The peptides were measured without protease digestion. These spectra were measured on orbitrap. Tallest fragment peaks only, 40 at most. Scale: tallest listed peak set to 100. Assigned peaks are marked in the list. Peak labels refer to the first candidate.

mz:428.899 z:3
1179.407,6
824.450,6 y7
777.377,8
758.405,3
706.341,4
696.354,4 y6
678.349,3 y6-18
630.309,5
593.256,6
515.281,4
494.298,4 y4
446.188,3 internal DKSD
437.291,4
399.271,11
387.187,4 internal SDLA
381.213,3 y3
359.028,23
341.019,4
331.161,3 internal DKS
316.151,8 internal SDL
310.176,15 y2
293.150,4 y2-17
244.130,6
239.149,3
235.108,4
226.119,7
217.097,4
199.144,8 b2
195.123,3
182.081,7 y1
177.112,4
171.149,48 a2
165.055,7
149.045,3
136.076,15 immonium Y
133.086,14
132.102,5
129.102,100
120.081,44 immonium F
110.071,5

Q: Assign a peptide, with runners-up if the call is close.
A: VVFDKSDLAKY (99%)